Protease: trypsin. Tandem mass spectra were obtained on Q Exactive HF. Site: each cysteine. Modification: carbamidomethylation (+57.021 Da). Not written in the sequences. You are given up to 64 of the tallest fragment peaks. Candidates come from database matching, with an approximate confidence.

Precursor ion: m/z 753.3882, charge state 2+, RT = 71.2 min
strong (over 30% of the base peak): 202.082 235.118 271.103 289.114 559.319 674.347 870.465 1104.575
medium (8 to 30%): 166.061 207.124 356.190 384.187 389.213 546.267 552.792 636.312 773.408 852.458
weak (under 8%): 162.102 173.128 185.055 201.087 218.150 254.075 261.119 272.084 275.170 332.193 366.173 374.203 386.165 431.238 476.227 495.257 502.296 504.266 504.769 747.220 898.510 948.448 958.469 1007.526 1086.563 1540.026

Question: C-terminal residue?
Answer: Lysine, symbol K.

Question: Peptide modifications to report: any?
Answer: No, nothing to report.

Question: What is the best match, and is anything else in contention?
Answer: SNSIPHPIDGVGGGAK [0.99]

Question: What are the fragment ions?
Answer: [(218.150, "y2"), (275.170, "y3"), (332.193, "y4"), (389.213, "y5"), (773.408, "y9"), (870.465, "y10"), (1007.526, "y11"), (504.266, "y11++"), (1104.575, "y12"), (552.792, "y12++"), (202.082, "b2"), (289.114, "b3"), (636.312, "b6"), (852.458, "y10-H2O"), (495.257, "y11-H2O++"), (1086.563, "y12-H2O"), (185.055, "b2-NH3"), (271.103, "b3-H2O"), (272.084, "b3-NH3"), (384.187, "b4-H2O"), (261.119, "a3"), (207.124, "internal PH-CO"), (235.118, "internal PH"), (504.769, "y11++ M+1")]

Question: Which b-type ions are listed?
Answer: b2, b3 and b6.

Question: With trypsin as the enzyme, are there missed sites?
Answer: There are none.

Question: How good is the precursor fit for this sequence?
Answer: The error is -1.0 ppm, given a calculated m/z of 753.3890.